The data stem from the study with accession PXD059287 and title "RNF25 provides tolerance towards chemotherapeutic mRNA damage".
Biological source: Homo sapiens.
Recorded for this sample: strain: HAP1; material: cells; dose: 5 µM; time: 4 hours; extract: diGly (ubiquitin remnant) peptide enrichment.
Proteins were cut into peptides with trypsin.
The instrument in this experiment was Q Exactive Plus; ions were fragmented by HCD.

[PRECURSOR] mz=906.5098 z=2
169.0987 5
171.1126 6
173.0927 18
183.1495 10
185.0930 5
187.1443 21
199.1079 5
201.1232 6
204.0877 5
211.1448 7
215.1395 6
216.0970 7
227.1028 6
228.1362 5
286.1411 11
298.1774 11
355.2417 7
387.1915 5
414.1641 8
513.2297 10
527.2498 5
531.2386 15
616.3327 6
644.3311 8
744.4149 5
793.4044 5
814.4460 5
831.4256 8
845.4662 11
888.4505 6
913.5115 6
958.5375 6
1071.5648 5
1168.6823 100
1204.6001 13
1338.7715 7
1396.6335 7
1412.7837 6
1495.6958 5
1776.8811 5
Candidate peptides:
1) TAVDSGIPLLTNFQVTK(+8.01)	0.99
Modifications: a heavy SILAC label on K17
Theoretical neutral mass: 1810.9920 Da
Share of listed intensity explained: 69%
Bonds covered: 9 of 16
Organism: Homo sapiens
Precursor neutral mass: 1811.005 Da
Order taken from the database: T1-A2, V3-D4, P8-L9, N12-Q14, V15-K17
Peak assignments: {"y3": 355.2417, "y6": 744.4149, "y7": 845.4662, "y8": 958.5375, "y10": 1168.6823, "y12": 1338.7715, "b2": 173.0927, "b4": 387.1915, "b6": 531.2386, "b7": 644.3311, "b6-H2O": 513.2297, "a7": 616.3327, "int(AV)": 171.1126, "int(IP-CO)": 183.1495, "int(LT-CO)": 187.1443, "int(VT)": 201.1232, "int(IP)": 211.1448, "int(LT)": 215.1395, "int(TN)": 216.0970, "int(QV)": 228.1362, "int(AVD)": 286.1411}